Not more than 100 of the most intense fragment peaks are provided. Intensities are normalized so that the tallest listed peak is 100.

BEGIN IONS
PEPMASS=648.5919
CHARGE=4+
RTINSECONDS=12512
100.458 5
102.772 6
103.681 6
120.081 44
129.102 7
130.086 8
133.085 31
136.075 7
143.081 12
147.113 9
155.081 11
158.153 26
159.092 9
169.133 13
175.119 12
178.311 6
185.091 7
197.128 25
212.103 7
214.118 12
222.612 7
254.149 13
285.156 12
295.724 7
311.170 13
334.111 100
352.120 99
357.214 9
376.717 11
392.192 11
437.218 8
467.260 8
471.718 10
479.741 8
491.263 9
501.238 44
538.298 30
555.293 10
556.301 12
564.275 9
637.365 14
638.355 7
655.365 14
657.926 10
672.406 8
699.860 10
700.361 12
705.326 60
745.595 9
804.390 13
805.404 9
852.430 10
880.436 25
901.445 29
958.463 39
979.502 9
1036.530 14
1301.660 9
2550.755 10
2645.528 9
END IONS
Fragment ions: 175.119 is y1+, 222.612 is y4++, 501.238 is y5+, 705.326 is y7+, 804.390 is y8+, 901.445 is y9+, 958.463 is y10+, 479.741 is y10++, 1301.660 is y13+, 699.860 is y14++, 143.081 is b2+, 214.118 is b3+, 285.156 is b4+, 556.301 is b7+, 655.365 is b8+, 538.298 is b7-H2O+, 637.365 is b8-H2O+, 212.103 is int. GGP, 254.149 is int. VGP, 311.170 is int. VGGP, 555.293 is int. PVGFGP, 120.081 is imm(F), 700.361 is y14++ iso1
Peptide call: AAAAATVVPPMVGGPPFVGPVGFGPGDR [99%]
Monoisotopic mass: 2590.3366 Da; Bonds covered: 14 of 27; Order not shown by the fragments: A5-V7, P9-G14, P16-V18, G22-F23, P25-D27

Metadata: organism=Homo sapiens. Proteins were subjected to digestion with trypsin. Peptide fragmentation: HCD.